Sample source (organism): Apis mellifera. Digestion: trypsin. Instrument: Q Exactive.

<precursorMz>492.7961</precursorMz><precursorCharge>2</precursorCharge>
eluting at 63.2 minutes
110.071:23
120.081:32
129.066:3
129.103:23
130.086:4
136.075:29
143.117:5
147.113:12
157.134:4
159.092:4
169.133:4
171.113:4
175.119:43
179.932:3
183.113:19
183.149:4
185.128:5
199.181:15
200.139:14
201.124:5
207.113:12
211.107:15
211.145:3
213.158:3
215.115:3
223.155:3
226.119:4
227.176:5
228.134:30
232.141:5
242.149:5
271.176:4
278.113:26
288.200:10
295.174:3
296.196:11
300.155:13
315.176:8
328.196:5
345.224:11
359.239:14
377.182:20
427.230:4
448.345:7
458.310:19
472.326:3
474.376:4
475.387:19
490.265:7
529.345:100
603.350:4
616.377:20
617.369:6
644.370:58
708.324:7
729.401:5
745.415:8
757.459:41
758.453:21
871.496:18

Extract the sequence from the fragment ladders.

The precursor m/z of 492.7961 at charge 2+ translates to a neutral mass of 983.578 Da.

For the y series, read from the C-terminus and start from water plus a proton (19.018):
y1 175.119: +156.101 = R
y2 232.141: +57.022 = G
y3 345.224: +113.083 = L/I
y4 458.310: +113.086 = L/I
y5 529.345: +71.035 = A
y6 644.370: +115.025 = D
y7 757.459: +113.089 = L/I
y8 871.496: +114.037 = N
Spacing between the final y ion and MH+: 113.09 = L/I

Answer: the peptide is LNLDALIGR, with calculated mass 983.576 Da. These steps cannot tell L from I.

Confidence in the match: 0.99
Fragment annotation: {"y1": 175.119, "y2": 232.141, "y3": 345.224, "y4": 458.310, "y5": 529.345, "y6": 644.370, "y7": 757.459, "y8": 871.496, "b2": 228.134, "y2-NH3": 215.115, "y3-NH3": 328.196, "b2-NH3": 211.107, "a2": 200.139, "IG-CO internal": 143.117, "AL-CO internal": 157.134, "IG internal": 171.113, "AL internal": 185.128, "LI-CO internal": 199.181, "LI internal": 227.176, "LDA internal": 300.155}